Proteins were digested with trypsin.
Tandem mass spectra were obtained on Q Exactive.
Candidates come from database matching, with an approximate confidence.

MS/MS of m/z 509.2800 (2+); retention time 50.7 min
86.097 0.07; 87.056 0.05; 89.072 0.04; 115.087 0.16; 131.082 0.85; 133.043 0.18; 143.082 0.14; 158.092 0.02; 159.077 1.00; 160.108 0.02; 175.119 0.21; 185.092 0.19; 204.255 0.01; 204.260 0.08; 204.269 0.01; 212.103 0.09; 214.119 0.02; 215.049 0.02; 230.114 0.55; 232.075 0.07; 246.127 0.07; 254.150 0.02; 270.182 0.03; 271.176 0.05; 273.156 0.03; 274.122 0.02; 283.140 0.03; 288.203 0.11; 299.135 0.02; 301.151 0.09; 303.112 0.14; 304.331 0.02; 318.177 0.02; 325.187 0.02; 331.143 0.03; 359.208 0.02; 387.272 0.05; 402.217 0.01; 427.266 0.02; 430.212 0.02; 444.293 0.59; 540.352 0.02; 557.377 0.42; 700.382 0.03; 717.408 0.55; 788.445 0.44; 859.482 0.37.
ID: SAAAC(cam)LGVIR
P(correct): 0.99
Runners-up: none found
PTMs: carbamidomethylation on C5 | Molecular formula: C42H76N14O13S | Theoretical neutral mass: 1016.5437 Da | Error: +1.7 ppm | Bonds covered: 8 of 9 | Order not shown by the fragments: S1-A2
Fragment assignments:
- y1, 175.119
- y2, 288.203
- y3, 387.272
- y4, 444.293
- y5, 557.377
- y6, 717.408
- y6 2+, 359.208
- y7, 788.445
- y8, 859.482
- b2, 159.077
- b3, 230.114
- b4, 301.151
- y1-NH3, 158.092
- y2-NH3, 271.176
- y4-NH3, 427.266
- y5-NH3, 540.352
- y6-NH3, 700.382
- b3-H2O, 212.103
- b4-H2O, 283.140
- a2, 131.082
- a4, 273.156
- internal AA-CO, 115.087
- internal AA, 143.082
- internal AAA, 214.119
- internal AC(cam), 232.075
- internal C(cam)L-CO, 246.127
- internal LGV, 270.182
- internal C(cam)L, 274.122
- internal AAC(cam), 303.112
- internal C(cam)LG, 331.143
- internal C(cam)LGV, 430.212
- imm. L/I, 86.097
- imm. C(cam), 133.043